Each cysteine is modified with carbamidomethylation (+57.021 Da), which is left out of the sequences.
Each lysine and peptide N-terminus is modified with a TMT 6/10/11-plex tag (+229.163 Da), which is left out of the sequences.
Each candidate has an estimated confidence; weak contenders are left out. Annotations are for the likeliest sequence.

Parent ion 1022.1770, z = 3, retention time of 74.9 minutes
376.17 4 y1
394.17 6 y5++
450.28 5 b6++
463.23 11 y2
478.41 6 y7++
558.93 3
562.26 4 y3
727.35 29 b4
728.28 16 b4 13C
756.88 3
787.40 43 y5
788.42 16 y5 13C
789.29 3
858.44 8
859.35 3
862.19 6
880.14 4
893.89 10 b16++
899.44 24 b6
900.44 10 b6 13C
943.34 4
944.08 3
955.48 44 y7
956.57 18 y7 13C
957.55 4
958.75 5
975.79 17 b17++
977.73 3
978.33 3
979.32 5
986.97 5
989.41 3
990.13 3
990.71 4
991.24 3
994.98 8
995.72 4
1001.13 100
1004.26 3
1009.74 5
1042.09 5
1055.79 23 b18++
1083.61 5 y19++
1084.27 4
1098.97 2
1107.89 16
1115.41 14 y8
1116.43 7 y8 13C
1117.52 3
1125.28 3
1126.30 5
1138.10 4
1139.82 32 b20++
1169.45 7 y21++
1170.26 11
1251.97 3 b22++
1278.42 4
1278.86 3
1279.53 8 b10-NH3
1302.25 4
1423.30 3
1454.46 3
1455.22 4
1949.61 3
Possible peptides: {"RLLDGDEGPNTGGM(ox)GAYCPAPQVSK": "99%"}
PTMs: oxidation on M14 | Elemental formula: C124[13C]8H212N34[15N]2O43S2 | Calculated monoisotopic mass: 3063.5160 Da | Error: -2.2 ppm | Share of listed intensity explained: 57% | Bond coverage: 9 of 24 | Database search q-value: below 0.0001 | Species: Mus musculus | Order taken from the database: R1-D4, G5-D6, E7-A16, P19-A20, P21-Q22

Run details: Sample species: Mus musculus. Digestion of the proteins employed trypsin. Recorded with CID fragmentation (instrument: Orbitrap Eclipse). Fragment m/z values are accurate only to about 0.5.